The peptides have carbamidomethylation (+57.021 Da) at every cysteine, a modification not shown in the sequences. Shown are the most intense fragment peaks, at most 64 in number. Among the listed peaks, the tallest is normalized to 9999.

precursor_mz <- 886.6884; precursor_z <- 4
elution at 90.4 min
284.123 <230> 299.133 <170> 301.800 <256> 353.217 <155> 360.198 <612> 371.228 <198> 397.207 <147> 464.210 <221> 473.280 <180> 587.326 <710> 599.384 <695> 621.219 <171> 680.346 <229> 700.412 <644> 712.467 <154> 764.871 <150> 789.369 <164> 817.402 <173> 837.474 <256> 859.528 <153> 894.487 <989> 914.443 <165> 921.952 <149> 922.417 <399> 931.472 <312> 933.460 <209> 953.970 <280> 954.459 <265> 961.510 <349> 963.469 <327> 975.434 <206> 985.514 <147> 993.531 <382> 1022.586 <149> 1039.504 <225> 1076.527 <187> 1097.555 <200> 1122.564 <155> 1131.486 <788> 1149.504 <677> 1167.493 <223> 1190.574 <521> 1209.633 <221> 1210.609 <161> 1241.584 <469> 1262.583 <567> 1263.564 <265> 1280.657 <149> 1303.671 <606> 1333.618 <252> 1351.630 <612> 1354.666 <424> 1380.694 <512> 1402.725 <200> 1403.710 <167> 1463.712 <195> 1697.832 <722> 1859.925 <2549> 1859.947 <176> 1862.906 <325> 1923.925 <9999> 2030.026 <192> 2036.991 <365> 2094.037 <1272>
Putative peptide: SATGFTELDASSLAVGLPEGLM[Oxidation]GNSEVGHLNIGAGR
Posterior probability: 90%
Modified residues: oxidation on M22 | Chemical formula: C150H243N43O54S | Calculated monoisotopic mass: 3542.7311 Da | Mass error: -1.9 ppm | Share of listed intensity explained: 71% | Backbone bonds with an ion: 17 of 35 | Order not fixed by the main ion series: S1-G4, T6-D9, A10-S12, L13-A14, P18-E19, G20-M22, G23-N24, S25-V27, G33-R36
Fragment annotation: 360.198 -> y4+, 473.280 -> y5+, 587.326 -> y6+, 700.412 -> y7+, 837.474 -> y8+, 894.487 -> y9+, 1209.633 -> y12+, 1380.694 -> y14+, 1697.832 -> y17+, 1923.925 -> y19+, 2036.991 -> y20+, 2094.037 -> y21+, 1076.527 -> y32+++, 464.210 -> b5+, 922.417 -> b9+, 1167.493 -> b12+, 1351.630 -> b14+, 1859.925 -> y19-CH4SO+, 953.970 -> y19-NH3++, 2030.026 -> y21-CH4SO+, 299.133 -> b4-H2O+, 789.369 -> b8-H2O+, 975.434 -> b10-H2O+, 1149.504 -> b12-H2O+, 1262.583 -> b13-H2O+, 1333.618 -> b14-H2O+, 284.123 -> int(PEG), 371.228 -> int(SLAV), 397.207 -> int(GLPE)

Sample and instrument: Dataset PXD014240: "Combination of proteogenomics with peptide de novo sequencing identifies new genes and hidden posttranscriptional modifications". Species sampled: Sordaria macrospora. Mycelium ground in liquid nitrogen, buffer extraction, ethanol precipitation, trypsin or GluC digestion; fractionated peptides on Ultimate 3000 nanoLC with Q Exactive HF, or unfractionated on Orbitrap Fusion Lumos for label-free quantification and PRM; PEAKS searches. Recorded for this sample: strain: R19027 (wild type); genotype: wild type; genome: PRJNA391581; material: mycelium; time: 7 days; medium: BMM liquid medium; method: trypsin digestion, pH 8. Enzyme used for proteolysis: trypsin.